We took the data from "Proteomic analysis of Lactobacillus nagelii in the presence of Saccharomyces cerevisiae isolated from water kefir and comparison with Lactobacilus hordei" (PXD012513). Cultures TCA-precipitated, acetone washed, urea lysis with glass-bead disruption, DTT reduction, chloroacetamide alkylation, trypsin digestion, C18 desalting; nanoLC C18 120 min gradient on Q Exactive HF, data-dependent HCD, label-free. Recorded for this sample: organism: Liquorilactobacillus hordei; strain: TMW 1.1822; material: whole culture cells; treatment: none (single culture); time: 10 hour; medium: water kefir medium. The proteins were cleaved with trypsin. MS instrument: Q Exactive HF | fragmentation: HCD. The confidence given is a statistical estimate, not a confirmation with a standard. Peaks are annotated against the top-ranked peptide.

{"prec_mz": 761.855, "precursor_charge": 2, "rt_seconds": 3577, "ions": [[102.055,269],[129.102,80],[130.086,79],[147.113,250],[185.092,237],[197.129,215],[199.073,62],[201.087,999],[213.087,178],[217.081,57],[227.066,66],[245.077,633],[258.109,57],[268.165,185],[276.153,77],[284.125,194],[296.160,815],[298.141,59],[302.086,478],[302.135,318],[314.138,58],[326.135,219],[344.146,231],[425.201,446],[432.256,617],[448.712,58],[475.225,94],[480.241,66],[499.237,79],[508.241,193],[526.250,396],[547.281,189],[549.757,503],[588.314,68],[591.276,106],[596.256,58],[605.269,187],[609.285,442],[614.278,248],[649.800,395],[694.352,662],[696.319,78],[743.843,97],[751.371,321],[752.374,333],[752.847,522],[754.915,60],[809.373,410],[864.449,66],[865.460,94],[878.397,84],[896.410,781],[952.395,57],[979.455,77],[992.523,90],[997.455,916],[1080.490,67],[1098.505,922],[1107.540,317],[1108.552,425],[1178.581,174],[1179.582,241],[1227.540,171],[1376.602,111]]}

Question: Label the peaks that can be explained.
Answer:
  147.113 y1
  276.153 y2
  432.256 y3
  547.281 y4
  694.352 y5
  809.373 y6
  896.410 y7
  448.712 y7 2+
  997.455 y8
  499.237 y8 2+
  1098.505 y9
  549.757 y9 2+
  1227.540 y10
  614.278 y10 2+
  649.800 y11 2+
  296.160 b3
  425.201 b4
  526.250 b5
  1376.602 b12
  129.102 y1-H2O
  130.086 y1-NH3
  878.397 y7-H2O
  979.455 y8-H2O
  1080.490 y9-H2O
  605.269 y10-H2O 2+
  508.241 b5-H2O
  609.285 b6-H2O
  696.319 b7-H2O
  197.129 a2
  268.165 a3
  752.847 prec-H2O 2+
  201.087 int(AE)
  284.125 int(AET-H2O)
  302.135 int(AET)
  102.055 imm(E)

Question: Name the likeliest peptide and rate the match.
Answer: [Gln->pyro-Glu]-QIAETTSDFDREK
Probability: 99%

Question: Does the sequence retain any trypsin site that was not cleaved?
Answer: Cleavage was missed after R11, for a total of 1.

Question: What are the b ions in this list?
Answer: b3, b4, b5 and b12.

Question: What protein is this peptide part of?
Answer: Chaperonin GroEL (groEL, A0A3S6QTW9, Liquorilactobacillus nagelii), residues 350 to 362; number of other genes with the same peptide: 1.

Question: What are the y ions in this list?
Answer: y1, y2, y3, y4, y5, y6, y7, y8, y9, y10 and y11.